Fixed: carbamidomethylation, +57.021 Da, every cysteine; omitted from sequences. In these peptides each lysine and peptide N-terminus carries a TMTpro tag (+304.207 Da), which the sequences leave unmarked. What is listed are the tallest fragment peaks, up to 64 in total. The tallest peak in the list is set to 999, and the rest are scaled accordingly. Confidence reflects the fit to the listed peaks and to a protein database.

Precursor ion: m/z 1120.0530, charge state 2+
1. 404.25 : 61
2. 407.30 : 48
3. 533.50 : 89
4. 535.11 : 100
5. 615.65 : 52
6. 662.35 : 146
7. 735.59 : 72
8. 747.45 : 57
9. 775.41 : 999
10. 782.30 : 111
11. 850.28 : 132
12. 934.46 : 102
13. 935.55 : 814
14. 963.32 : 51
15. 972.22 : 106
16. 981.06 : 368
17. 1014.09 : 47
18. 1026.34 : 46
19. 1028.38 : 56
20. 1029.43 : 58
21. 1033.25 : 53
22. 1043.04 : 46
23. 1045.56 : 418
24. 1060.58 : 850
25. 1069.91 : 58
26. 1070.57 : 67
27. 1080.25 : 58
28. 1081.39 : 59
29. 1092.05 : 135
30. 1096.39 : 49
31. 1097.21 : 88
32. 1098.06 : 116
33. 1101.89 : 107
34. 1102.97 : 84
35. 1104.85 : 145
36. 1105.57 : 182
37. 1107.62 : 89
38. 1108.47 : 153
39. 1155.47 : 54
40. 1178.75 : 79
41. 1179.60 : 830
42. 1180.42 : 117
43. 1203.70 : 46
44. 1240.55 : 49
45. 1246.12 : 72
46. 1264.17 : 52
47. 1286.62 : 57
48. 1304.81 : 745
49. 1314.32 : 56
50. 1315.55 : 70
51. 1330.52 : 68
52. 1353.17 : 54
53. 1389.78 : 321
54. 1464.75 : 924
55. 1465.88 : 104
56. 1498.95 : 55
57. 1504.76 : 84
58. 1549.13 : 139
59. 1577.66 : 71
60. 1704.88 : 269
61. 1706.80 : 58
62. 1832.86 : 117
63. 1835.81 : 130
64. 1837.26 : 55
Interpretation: VEELCPFPLDSLQQEM, 0.99
Modifications: only the fixed ones; Elemental formula: C92[13C]7H156N20[15N]2O32S2; Calculated monoisotopic mass: 2238.0873 Da; Error: +1.9 ppm; Share of listed intensity explained: 66%; Bonds covered: 11 of 15; Taxon: Homo sapiens
Explained peaks:
b4	775.41
y12	1464.75
y9	1060.58
b7	1179.60
b5	935.55
y11	1304.81
b9	1389.78
b12	1704.88
b3	662.35
y7	850.28
y15	1835.81
b7 isotope	1180.42
b13	1832.86
y12 isotope	1465.88
y4	535.11
b2	533.50
b10	1504.76
y13	1577.66
b1	404.25
y14	1706.80
y11-H2O	1286.62
a4	747.45
y8	963.32
y3	407.30

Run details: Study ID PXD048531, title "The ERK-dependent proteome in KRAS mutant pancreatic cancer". The sample was prepared from Homo sapiens. Urea lysis, reduction/alkylation, LysC/trypsin digestion, TMTpro 16-plex labelling, high-pH RP fractionation (24 proteome fractions; Fe-NTA then TiO2 phosphoenrichment), nanoLC C18 120 min on Orbitrap Fusion Lumos, SPS-MS3 for proteome, HCD MS2 for phosphoproteome. For digestion, trypsin was used. Instrument: Orbitrap Fusion Lumos; fragmentation: CID. The fragment scans are low resolution (about ±0.5 m/z).